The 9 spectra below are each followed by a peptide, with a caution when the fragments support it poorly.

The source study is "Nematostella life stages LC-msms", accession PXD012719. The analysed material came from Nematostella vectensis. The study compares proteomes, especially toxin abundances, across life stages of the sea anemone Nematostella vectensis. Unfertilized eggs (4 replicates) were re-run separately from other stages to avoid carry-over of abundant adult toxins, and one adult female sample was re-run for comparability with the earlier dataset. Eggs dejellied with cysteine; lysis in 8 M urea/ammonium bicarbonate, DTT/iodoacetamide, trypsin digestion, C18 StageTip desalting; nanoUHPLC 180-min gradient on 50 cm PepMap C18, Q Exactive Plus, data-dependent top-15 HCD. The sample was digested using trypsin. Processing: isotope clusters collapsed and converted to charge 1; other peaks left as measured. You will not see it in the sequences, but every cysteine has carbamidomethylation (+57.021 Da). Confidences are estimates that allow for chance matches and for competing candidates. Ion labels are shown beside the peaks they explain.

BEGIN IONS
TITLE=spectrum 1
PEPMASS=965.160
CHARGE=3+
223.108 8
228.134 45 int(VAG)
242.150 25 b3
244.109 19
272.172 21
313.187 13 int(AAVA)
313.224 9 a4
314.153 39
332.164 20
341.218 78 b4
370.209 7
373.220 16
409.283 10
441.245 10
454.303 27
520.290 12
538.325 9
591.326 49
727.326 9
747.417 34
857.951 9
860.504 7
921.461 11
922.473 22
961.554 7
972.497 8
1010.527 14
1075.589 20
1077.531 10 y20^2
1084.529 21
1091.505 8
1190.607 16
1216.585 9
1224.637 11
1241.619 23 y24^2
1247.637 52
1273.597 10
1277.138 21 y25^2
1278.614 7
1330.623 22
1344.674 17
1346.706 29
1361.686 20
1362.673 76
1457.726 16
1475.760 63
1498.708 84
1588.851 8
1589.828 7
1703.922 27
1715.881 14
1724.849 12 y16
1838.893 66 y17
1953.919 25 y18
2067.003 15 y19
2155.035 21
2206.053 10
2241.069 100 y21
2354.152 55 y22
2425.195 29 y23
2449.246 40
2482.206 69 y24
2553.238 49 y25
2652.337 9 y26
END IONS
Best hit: VAAVAGAISSLDNPGFTWFGLASEGGSRR
Match probability: 90%
Bonds covered: 11 of 28
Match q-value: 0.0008
Observed mass: 2892.458 Da

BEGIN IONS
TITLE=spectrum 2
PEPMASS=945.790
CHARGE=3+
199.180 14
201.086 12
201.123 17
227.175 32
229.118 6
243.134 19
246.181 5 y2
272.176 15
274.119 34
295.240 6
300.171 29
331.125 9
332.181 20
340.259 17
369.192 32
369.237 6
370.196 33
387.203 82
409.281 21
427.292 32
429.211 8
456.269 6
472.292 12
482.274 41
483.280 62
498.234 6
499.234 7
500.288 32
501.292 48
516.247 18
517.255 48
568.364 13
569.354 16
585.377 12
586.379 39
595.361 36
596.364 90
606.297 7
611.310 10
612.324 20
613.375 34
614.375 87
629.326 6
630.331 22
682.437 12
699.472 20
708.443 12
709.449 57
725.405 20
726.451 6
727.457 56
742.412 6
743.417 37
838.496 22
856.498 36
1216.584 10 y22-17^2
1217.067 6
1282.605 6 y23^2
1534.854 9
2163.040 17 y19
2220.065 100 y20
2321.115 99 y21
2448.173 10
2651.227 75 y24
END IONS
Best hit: AISDQTGGDDMEELERELEALSLSVK
Match probability: 60%
Observed mass: 2834.348 Da

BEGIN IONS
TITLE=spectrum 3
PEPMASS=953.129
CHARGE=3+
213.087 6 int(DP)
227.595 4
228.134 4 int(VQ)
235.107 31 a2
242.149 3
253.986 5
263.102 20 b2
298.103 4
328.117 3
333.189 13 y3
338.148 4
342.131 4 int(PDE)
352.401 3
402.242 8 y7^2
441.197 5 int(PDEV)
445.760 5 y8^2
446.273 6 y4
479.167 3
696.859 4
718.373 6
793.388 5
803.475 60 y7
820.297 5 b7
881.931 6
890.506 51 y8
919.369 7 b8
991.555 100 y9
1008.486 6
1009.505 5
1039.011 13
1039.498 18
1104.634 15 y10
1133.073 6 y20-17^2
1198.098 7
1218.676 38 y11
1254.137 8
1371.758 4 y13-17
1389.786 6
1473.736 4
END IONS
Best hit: DFTDPDEVQQYMGLNLTSPFIIASR
Match probability: 90%
Bonds covered: 10 of 24
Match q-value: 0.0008
Observed mass: 2856.365 Da

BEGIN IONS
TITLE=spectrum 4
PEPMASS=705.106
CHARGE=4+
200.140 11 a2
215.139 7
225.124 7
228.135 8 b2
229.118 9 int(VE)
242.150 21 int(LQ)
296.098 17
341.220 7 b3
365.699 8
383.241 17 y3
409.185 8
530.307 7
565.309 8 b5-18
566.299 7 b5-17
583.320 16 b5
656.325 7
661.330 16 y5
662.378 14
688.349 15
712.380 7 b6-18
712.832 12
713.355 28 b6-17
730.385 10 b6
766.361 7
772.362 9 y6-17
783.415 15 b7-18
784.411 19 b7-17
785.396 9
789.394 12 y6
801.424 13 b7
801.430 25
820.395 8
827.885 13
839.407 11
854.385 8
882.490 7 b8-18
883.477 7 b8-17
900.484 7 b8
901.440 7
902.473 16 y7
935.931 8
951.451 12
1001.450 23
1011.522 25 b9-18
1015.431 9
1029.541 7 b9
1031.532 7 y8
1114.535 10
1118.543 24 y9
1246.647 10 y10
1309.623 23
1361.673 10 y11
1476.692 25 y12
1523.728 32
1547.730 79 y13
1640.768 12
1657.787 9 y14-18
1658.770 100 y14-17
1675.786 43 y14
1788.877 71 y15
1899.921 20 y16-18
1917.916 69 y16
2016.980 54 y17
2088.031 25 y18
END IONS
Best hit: QVLQNFAVEIQADDKSELQYDHVK
Match probability: 99%
Bonds covered: 18 of 23
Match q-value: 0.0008
Observed mass: 2816.395 Da

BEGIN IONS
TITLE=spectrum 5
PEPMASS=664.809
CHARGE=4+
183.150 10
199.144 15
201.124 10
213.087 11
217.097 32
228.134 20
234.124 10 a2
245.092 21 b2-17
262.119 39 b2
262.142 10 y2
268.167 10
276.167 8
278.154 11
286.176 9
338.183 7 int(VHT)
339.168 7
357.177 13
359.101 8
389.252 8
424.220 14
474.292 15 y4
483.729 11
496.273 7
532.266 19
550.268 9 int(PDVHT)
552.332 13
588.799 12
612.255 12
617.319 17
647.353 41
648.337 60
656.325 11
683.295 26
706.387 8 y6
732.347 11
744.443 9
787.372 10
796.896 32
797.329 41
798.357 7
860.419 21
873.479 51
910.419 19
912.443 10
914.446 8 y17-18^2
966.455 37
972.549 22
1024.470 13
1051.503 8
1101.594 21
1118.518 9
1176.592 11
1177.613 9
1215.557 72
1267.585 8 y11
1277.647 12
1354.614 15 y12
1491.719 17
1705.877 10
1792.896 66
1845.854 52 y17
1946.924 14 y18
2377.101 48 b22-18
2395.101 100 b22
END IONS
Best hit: FNPDVHTPGVTHSSSEEETMLVDK
Match probability: 90%
Bonds covered: 8 of 23
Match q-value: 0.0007
Observed mass: 2655.207 Da

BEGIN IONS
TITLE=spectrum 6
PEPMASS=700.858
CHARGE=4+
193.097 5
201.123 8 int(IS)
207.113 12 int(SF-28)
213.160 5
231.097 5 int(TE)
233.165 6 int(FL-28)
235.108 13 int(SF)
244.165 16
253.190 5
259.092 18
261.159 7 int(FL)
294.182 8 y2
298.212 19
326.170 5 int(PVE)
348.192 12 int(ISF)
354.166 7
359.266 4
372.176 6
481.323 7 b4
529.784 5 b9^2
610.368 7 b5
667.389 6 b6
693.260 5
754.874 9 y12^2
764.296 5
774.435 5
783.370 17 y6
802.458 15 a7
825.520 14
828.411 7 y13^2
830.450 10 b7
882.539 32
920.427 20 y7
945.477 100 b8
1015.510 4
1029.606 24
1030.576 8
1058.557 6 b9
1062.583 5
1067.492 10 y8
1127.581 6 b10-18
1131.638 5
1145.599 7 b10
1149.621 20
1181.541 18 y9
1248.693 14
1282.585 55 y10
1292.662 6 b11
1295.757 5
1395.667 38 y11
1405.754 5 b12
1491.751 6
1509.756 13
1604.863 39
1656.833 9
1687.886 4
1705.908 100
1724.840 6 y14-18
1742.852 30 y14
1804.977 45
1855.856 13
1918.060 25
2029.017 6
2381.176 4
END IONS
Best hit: RKPVEGYDISFLITNFHTEQMFK
Match probability: 99%
Bonds covered: 15 of 22
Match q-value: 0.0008
Observed mass: 2799.403 Da

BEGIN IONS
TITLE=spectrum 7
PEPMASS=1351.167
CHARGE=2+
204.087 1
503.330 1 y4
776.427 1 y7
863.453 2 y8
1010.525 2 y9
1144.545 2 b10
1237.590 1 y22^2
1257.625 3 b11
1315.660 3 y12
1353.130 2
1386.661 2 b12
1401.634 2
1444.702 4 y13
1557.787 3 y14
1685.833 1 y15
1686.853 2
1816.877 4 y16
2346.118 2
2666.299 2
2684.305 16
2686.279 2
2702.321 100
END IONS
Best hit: VKENSAQQMQIEGTFFSSGETVKR
Match probability: 90%
Bonds covered: 10 of 23
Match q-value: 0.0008
Observed mass: 2700.319 Da

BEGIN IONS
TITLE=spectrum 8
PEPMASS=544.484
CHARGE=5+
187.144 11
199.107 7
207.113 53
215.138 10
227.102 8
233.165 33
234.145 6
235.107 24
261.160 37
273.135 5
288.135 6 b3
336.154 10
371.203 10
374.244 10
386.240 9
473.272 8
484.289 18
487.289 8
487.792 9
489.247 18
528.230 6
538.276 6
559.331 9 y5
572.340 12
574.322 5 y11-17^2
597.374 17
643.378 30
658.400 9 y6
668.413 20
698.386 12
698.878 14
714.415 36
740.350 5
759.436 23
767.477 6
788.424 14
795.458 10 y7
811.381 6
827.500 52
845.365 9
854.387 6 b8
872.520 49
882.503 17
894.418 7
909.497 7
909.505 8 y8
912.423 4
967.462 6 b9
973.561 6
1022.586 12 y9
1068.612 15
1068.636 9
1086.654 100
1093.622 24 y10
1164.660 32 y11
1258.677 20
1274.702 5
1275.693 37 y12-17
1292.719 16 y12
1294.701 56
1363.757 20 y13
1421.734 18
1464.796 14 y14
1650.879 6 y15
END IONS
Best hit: GVMISHDNITWTAQAALNHVQAGKR
Match probability: 99%
Bonds covered: 14 of 24
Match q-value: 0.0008
Observed mass: 2717.384 Da

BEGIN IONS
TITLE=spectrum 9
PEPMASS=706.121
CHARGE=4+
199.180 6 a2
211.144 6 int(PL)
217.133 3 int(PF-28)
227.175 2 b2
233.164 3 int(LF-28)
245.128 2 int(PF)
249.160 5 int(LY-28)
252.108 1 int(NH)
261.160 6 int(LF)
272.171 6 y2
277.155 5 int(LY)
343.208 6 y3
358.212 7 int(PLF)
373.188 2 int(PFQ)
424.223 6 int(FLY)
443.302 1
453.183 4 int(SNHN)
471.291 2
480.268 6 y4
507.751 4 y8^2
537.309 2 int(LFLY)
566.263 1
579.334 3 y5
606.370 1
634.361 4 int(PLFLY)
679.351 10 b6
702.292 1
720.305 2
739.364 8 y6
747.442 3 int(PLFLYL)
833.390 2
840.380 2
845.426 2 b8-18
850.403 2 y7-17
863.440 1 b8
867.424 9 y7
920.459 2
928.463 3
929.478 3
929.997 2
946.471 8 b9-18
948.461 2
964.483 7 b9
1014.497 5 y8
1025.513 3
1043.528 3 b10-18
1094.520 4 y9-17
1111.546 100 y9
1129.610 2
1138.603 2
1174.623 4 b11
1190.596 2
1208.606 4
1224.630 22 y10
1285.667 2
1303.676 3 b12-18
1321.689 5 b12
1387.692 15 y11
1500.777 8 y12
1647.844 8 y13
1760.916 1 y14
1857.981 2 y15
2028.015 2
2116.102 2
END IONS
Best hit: IISNHNPSTPLFLYLPFQCVHAPR
Match probability: 99%
Bonds covered: 17 of 23
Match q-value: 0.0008
Observed mass: 2820.455 Da